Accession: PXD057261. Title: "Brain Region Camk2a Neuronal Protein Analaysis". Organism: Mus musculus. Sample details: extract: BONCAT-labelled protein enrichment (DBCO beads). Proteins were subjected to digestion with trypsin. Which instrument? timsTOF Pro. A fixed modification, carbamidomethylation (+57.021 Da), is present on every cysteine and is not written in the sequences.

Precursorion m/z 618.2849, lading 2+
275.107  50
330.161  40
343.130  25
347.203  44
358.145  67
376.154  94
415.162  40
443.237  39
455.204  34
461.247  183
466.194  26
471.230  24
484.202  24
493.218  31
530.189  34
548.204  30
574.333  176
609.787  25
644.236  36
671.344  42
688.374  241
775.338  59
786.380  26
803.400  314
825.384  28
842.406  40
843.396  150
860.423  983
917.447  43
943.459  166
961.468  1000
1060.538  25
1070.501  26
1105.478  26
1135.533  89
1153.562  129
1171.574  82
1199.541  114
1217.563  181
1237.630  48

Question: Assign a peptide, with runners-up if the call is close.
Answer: (fo)-M(ox)VTGDNINTAR, probability 0.90

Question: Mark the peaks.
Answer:
961.468: y9
860.423: y8
803.400: y7
688.374: y6
461.247: y4
574.333: y5
943.459: y9-H2O
843.396: y8-NH3
376.154: b3
358.145: b3-H2O
775.338: b7
275.107: b2
347.203: y3
671.344: y6-NH3
842.406: y8-H2O
415.162: b4-H2O
443.237: y4-H2O
644.236: b6-H2O
530.189: b5-H2O
548.204: b5
786.380: y7-NH3
1060.538: y10
484.202: b5-CH4SO

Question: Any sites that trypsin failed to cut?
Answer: None were missed.

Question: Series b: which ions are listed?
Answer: b2, b3, b5 and b7.